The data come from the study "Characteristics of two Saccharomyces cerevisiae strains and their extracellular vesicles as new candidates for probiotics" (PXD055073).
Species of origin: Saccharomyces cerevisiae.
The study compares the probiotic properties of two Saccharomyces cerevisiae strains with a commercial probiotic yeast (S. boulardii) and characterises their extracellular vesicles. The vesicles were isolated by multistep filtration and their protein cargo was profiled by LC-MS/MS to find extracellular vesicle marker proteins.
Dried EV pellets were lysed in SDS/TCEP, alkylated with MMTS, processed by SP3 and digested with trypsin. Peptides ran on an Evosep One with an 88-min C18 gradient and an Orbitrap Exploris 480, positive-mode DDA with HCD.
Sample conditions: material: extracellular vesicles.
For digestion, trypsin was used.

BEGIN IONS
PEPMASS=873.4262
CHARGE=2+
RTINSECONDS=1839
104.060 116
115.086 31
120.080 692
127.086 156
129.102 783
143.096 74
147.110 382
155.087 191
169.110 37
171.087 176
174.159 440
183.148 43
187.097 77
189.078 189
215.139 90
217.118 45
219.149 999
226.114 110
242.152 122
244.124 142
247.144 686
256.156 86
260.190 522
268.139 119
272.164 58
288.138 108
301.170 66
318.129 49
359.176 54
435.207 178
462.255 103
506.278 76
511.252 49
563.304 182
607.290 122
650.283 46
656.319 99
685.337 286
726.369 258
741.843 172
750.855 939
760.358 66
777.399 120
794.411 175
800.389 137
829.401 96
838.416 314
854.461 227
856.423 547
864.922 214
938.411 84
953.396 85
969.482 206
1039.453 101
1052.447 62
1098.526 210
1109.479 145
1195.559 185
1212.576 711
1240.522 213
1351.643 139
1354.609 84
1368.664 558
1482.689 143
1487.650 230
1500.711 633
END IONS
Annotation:
| m/z | ion |
|---|---|
| 120.080 | imm. F |
| 129.102 | y1-H2O+ |
| 147.110 | y1+ |
| 219.149 | a2+ |
| 247.144 | b2+ |
| 288.138 | internal-VMG |
| 435.207 | b4+ |
| 462.255 | y4+ |
| 563.304 | y5+ |
| 656.319 | y11++ |
| 726.369 | y6+ |
| 741.843 | y13-NH3++ |
| 854.461 | y7+ |
| 864.922 | prec-NH3++ |
| 969.482 | y8+ |
| 1098.526 | y9+ |
| 1195.559 | y10-NH3+ |
| 1212.576 | y10+ |
| 1351.643 | y12-NH3+ |
| 1354.609 | b12-NH3+ |
| 1368.664 | y12+ |
| 1482.689 | y13-NH3+ |
First choice: FVMGVNEDKYTSDLK
ID confidence: 98%
Lower-ranked matches: none
Formula: C77H120N18O26S
Calculated monoisotopic mass: 1744.8342 Da
Mass error: +2.1 ppm
Explained intensity: 49%
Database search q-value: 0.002
Protein: Glyceraldehyde-3-phosphate dehydrogenase (TDH3, A6ZUK2)
Protein positions: 129-143
Termini: one end was not made by the enzyme
Residues whose order the peaks leave open: F1-V2, S12-L14